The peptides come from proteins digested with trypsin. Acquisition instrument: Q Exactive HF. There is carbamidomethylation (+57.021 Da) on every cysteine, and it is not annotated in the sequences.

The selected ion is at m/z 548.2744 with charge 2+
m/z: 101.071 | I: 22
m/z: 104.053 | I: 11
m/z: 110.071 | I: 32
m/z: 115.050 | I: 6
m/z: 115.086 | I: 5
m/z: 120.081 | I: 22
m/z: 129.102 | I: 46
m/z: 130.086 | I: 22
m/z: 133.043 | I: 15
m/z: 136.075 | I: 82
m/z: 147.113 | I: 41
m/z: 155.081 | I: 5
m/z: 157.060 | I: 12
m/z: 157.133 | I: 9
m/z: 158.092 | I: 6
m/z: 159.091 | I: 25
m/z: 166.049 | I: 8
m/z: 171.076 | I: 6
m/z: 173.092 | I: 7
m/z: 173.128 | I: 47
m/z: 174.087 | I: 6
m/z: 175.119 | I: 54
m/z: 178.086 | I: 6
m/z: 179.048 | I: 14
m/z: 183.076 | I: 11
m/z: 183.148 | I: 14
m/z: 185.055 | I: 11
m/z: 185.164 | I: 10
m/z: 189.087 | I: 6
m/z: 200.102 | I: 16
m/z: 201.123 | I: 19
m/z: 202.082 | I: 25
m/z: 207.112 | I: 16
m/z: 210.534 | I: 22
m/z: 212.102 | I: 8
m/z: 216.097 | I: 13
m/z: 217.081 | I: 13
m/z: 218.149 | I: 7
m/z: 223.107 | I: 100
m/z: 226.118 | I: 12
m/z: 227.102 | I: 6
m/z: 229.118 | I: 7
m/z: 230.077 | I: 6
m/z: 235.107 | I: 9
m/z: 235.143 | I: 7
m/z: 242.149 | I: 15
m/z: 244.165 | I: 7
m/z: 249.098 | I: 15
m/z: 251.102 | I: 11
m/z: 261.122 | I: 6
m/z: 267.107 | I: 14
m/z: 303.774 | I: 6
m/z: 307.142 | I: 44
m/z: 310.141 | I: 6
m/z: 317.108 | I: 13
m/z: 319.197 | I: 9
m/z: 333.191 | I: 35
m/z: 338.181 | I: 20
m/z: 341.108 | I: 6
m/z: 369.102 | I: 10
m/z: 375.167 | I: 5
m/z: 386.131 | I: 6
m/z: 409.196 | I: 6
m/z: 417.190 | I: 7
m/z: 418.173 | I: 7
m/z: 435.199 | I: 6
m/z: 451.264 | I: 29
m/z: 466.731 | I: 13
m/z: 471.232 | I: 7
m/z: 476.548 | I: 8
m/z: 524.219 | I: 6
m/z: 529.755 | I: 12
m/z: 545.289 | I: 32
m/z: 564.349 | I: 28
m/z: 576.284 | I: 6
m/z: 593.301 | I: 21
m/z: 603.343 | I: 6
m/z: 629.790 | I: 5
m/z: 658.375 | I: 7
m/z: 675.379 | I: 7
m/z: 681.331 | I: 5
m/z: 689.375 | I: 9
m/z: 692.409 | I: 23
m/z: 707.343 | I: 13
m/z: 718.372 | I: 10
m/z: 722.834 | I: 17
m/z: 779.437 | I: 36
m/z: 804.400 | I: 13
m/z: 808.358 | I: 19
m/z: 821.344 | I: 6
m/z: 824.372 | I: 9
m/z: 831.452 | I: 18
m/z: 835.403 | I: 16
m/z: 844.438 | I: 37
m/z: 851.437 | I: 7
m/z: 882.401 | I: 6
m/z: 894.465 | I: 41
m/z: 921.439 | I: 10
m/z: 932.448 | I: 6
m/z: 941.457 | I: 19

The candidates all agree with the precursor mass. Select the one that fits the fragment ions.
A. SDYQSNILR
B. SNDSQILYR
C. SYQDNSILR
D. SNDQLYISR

Which one? B, SNDSQILYR.

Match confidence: confident, 99%
What each peak is:
| m/z | ion |
|---|---|
| 101.071 | imm(Q) |
| 136.075 | imm(Y) |
| 158.092 | y1-NH3 |
| 174.087 | a2 |
| 175.119 | y1 |
| 185.055 | b2-NH3 |
| 202.082 | b2 |
| 317.108 | b3 |
| 338.181 | y2 |
| 386.131 | b4-H2O |
| 451.264 | y3 |
| 564.349 | y4 |
| 675.379 | y5-NH3 |
| 692.409 | y5 |
| 779.437 | y6 |
| 894.465 | y7 |